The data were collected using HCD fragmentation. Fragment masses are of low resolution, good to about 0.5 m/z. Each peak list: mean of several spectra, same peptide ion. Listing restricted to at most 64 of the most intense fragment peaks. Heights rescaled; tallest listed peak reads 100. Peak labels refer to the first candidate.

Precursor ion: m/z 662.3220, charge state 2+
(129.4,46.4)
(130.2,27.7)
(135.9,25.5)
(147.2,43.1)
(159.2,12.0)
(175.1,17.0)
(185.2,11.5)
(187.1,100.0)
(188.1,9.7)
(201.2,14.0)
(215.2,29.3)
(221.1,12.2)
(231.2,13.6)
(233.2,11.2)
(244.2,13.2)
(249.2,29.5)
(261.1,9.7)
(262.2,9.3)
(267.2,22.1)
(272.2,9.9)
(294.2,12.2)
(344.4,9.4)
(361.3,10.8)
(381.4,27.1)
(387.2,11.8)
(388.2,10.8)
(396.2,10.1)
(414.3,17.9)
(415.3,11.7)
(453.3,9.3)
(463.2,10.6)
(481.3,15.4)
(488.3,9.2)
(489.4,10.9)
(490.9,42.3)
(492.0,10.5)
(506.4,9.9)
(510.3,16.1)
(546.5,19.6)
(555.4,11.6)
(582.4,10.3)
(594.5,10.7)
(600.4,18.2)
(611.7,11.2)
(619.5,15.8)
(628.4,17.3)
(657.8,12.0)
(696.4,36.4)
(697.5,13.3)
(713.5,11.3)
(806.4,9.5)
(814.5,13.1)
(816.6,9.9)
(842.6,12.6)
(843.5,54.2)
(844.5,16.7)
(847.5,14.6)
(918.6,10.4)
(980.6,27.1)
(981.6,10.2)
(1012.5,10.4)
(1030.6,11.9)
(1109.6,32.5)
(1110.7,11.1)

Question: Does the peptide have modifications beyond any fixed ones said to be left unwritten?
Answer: None to report.

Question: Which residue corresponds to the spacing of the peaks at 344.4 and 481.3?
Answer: Measured gap 136.9 versus residue mass 137.1: a match to histidine (H).

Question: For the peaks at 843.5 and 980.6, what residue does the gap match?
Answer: For a gap of 137.1, the match is histidine (H), with residue mass 137.1.

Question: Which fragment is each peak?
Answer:
147.2 y1 +K
294.2 y2 +F
381.4 y3 +S
510.3 y4 +E
696.4 y5 +W
843.5 y6 +F
980.6 y7 +H
490.9 y7++
1109.6 y8 +E
555.4 y8++
215.2 b2 +TL
344.4 b3 +E
481.3 b4 +H
628.4 b5 +F
814.5 b6 +W
1030.6 b8 +ES
1012.5 b8-H2O
187.1 a2
453.3 a4
600.4 a5
159.2 imm W
697.5 y5 isotope
844.5 y6 isotope
981.6 y7 isotope
1110.7 y8 isotope

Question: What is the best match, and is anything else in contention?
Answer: TLEHFWESFK
Match confidence: 0.99

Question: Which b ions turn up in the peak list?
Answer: b2, b3, b4, b5, b6 and b8.